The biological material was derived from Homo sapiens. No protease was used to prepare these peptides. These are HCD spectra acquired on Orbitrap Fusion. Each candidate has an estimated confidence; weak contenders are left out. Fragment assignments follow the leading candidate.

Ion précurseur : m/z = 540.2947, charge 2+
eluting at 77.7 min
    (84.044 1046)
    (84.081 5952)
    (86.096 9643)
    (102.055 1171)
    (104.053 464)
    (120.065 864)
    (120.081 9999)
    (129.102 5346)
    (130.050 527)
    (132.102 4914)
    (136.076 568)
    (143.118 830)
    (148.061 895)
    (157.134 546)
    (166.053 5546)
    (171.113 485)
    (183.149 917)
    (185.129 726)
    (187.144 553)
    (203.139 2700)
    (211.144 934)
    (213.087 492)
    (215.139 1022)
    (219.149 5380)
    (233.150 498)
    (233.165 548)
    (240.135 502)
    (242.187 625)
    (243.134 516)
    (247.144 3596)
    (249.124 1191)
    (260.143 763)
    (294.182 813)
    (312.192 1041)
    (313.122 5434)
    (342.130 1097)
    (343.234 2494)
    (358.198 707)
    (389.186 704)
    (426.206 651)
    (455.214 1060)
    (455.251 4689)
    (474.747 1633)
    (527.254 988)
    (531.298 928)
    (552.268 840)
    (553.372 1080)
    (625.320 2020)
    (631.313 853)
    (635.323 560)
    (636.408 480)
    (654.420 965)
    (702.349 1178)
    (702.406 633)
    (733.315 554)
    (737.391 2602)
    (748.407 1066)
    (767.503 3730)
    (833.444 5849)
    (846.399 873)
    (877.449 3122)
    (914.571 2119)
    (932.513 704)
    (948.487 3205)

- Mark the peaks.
  132.102: y1, 203.139: y2, 702.406: y6, 833.444: y7, 932.513: y8, 247.144: b2, 635.323: b5, 748.407: b6, 877.449: b7, 948.487: b8, 474.747: b8++, 185.129: y2-H2O, 219.149: a2, 215.139: int. EL-CO, 243.134: int. EL, 260.143: int. MK, 389.186: int. MKE, 84.044: imm(E-H2O), 84.081: imm(K-NH3), 86.096: imm(L/I), 102.055: imm(E), 104.053: imm(M), 120.081: imm(F)

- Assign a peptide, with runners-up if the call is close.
  FVMKELEAL
Reliability: near certain, 99%
Likely interfering peptide: KLTPITIFM[+15.9949], charge 2, m/z 540.31; its peaks: 166.053: y1, 242.187: b2, 313.122: y2, 343.234: b3, 426.206: y3, 527.254: y4, 553.372: b5, 654.420: b6, 737.391: y6, 767.503: b7, 914.571: b8